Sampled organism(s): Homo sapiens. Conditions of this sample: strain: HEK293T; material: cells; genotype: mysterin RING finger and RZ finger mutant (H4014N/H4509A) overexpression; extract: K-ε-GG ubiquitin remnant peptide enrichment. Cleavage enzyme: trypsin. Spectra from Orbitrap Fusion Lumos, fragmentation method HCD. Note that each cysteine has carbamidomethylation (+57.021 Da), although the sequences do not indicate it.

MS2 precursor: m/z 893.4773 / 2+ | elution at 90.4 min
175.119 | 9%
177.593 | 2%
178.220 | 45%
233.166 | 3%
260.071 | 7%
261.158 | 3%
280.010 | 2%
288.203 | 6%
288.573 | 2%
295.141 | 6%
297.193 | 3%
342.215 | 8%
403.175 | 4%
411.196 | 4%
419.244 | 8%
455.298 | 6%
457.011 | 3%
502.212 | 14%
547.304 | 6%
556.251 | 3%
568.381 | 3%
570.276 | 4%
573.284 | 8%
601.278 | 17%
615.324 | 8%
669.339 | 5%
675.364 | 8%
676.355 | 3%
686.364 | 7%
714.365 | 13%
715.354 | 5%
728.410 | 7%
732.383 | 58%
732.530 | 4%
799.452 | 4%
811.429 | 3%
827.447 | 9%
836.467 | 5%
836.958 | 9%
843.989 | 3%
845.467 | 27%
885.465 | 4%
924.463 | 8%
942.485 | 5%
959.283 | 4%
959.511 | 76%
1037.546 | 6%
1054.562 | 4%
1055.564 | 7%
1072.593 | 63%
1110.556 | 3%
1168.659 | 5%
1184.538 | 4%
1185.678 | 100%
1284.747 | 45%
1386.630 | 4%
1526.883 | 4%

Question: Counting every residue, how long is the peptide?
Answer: 14 residues long.

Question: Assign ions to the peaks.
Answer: y1 at 175.119, y2 at 288.203, y3 at 419.244, y4 at 547.304, y5 at 675.364, y6 at 732.383, y7 at 845.467, y8 at 959.511, y9 at 1072.593, y10 at 1185.678, y11 at 1284.747, y12 at 1526.883, b2 at 260.071, b3 at 502.212, b4 at 601.278, b5 at 714.365, b6 at 827.447, b8 at 1054.562, y6-NH3 at 715.354, y8-NH3 at 942.485, y9-NH3 at 1055.564, y10-NH3 at 1168.659, b7-NH3 at 924.463, b8-NH3 at 1037.546, a4 at 573.284, a5 at 686.364, a6 at 799.452, K(gg)V internal at 342.215, CK(gg) internal at 403.175, K(gg)VL internal at 455.298, K(gg)VLL internal at 568.381

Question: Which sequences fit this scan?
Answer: (ac)-GCK(gg)VLLNIGQQMLR, very strong, 99%

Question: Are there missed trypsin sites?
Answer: No, none.

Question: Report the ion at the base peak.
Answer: The peak at m/z 1185.678 is the ion y10, which here means the last 10 residues (LLNIGQQMLR), charge 1+.